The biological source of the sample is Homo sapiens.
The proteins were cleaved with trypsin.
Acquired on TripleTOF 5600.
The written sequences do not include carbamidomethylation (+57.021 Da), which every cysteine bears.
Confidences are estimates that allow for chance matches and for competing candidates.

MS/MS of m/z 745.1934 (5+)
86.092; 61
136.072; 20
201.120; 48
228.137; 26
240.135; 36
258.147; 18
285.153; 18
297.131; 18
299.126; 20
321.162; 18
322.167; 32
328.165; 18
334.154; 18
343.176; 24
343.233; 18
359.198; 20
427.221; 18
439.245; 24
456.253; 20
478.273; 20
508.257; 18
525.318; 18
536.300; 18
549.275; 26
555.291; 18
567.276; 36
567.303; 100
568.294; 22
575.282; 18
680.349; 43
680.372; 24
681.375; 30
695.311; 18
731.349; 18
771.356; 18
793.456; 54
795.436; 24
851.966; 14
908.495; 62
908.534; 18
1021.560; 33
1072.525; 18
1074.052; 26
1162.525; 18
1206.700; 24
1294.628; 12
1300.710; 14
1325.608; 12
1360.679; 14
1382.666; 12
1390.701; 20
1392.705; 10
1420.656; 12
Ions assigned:
* 201.120 = b2
* 240.135 = b3-18
* 258.147 = b3
* 321.162 = y2-17
* 549.275 = y4-18
* 680.372 = y5
* 793.456 = y6
* 908.495 = y7
* 1021.560 = y8
First choice: LSGLTTNVVDIILAHHFGQEELQANLDLIQTYR (prob. 0.60)